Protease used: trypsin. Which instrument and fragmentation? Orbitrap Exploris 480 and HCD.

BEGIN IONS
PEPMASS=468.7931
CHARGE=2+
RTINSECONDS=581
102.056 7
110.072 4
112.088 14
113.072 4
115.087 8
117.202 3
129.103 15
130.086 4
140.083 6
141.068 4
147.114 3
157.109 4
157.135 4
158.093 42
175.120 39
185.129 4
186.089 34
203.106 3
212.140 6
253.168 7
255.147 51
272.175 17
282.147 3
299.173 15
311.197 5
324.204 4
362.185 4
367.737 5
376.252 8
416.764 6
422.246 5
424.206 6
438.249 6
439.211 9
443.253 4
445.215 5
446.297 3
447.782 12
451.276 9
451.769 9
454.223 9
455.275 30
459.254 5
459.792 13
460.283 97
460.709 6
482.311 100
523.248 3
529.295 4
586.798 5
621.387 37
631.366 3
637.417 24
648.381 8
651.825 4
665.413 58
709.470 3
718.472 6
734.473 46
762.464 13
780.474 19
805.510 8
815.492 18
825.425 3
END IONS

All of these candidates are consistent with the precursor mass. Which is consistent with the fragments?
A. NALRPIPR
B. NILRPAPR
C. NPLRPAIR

A, which is NALRPIPR. Compare the matched b and y ions: 9 for A, 4 for B and 2 for C.

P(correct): 0.98
Labelled peaks: 175.120 -> y1 | 272.175 -> y2 | 482.311 -> y4 | 376.252 -> y6^2 | 186.089 -> b2 | 299.173 -> b3 | 455.275 -> b4 | 665.413 -> b6 | 762.464 -> b7 | 157.109 -> y1-18 | 255.147 -> y2-17 | 621.387 -> y5-17 | 311.197 -> y5-17^2 | 734.473 -> y6-17 | 367.737 -> y6-17^2 | 805.510 -> y7-17 | 282.147 -> b3-17 | 438.249 -> b4-17 | 648.381 -> b6-17 | 324.204 -> b6-18^2 | 158.093 -> a2 | 637.417 -> a6 | 459.792 -> p-18^2 | 460.283 -> p-17^2 | 157.135 -> int. AL-28 | 185.129 -> int. AL | 112.088 -> imm(R-17)